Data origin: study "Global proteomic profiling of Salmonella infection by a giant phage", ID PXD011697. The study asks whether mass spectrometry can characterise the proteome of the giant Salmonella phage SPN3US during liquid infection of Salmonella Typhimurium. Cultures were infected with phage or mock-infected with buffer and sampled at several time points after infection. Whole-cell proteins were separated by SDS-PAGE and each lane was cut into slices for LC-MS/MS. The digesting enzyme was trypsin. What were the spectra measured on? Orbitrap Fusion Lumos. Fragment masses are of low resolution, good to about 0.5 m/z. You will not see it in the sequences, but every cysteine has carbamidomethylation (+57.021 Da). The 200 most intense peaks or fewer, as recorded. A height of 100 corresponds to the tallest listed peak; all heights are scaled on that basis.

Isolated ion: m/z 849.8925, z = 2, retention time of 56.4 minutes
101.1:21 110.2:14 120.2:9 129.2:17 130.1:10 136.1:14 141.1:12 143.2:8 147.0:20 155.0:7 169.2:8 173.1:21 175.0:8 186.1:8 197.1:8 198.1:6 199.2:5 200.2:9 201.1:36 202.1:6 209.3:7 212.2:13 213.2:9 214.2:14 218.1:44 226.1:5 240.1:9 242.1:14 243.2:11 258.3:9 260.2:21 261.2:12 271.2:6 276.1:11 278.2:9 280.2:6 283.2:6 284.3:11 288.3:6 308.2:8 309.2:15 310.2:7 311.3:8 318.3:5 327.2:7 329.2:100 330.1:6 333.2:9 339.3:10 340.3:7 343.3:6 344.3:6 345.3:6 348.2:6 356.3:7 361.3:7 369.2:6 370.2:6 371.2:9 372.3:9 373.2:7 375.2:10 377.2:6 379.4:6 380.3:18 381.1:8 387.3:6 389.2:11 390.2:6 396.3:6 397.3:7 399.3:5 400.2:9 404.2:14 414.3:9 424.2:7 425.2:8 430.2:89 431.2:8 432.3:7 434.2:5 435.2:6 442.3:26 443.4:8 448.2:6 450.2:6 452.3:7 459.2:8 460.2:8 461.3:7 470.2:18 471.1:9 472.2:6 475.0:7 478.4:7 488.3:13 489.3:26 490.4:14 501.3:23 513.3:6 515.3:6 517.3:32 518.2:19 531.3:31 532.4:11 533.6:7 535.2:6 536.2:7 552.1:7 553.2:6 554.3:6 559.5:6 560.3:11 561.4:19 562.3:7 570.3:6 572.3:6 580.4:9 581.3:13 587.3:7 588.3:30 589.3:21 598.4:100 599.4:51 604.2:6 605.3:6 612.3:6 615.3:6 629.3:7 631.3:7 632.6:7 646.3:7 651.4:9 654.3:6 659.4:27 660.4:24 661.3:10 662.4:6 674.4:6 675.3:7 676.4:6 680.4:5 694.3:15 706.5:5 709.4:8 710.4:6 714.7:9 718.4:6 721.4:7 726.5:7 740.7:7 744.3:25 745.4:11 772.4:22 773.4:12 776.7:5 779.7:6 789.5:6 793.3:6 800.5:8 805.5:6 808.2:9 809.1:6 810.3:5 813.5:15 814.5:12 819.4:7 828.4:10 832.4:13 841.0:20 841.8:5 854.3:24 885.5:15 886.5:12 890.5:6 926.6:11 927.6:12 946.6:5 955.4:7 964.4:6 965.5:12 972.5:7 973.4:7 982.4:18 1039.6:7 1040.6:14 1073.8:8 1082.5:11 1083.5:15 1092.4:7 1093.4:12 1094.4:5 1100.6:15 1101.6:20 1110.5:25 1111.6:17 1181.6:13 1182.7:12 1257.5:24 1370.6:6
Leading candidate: AEQIFQQCYTPDAK - 99%
Modifications: only the fixed ones; Elemental formula: C74H111N19O25S; Calculated monoisotopic mass: 1697.7719 Da; Share of listed intensity explained: 28%; Backbone bonds with an ion: 12 of 13
Explained peaks: 120.2 (imm F), 136.1 (imm Y), 147.0 (y1+), 173.1 (a2+), 201.1 (b2+), 218.1 (y2+), 329.2 (b3+), 333.2 (y3+), 424.2 (b4-H2O+), 425.2 (b4-NH3+), 430.2 (y4+), 431.2 (y4+ 13C), 442.3 (b4+), 443.4 (b4+ 13C), 531.3 (y5+), 532.4 (y5+ 13C), 561.4 (a5+), 572.3 (b5-NH3+), 589.3 (b5+), 694.3 (y6+), 828.4 (b7-NH3+), 841.0 (precursor-H2O++), 854.3 (y7+), 964.4 (y8-H2O+), 982.4 (y8+), 1093.4 (y9-NH3+), 1094.4 (y9-NH3+ 13C), 1110.5 (y9+), 1111.6 (y9+ 13C), 1257.5 (y10+), 1370.6 (y11+)